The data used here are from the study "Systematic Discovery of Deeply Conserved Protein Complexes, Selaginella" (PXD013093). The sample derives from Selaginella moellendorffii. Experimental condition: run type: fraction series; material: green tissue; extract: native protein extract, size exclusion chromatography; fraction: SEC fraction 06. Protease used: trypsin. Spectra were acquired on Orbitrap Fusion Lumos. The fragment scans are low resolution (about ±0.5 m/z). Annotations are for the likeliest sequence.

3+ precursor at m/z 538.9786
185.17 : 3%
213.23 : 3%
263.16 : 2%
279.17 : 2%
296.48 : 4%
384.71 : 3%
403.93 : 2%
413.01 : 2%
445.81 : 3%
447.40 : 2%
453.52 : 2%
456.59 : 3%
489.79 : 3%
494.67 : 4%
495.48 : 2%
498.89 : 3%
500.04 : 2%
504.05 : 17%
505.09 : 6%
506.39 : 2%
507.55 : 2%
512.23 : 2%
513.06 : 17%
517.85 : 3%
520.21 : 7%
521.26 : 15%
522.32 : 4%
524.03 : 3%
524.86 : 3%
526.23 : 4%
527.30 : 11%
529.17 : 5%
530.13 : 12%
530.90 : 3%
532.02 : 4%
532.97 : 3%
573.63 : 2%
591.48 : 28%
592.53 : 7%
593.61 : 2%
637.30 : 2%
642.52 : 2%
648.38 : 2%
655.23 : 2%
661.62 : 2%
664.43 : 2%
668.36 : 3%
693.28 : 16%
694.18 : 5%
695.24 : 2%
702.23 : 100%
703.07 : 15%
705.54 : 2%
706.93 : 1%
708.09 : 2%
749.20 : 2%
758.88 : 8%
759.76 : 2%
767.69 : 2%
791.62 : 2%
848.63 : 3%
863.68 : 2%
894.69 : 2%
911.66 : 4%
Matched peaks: 591.48 is y5 | 791.62 is y7 +SL | 848.63 is y8 +G | 532.02 is y10²⁺ +DV | 702.23 is y13²⁺ +SRP | 758.88 is y14²⁺ +L | 213.23 is b2 +VL | 767.69 is b7 | 413.01 is b8²⁺ +G | 911.66 is b9 +S | 513.06 is b10²⁺ +L | 693.28 is y13-H2O²⁺ | 504.05 is b10-H2O²⁺ | 592.53 is y5 13C
Proposed peptide: VLSRPDVGSLPSIFK
Certainty: 99%
Calculated mass: 1613.9141 Da | Mass error: -0.1 ppm | Intensity explained: 55% | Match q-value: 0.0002 | Protein's organism: Selaginella moellendorffii | Observed mass: 1613.914 Da | Order not fixed by the main ion series: S3-P5, D6-V7, P11-K15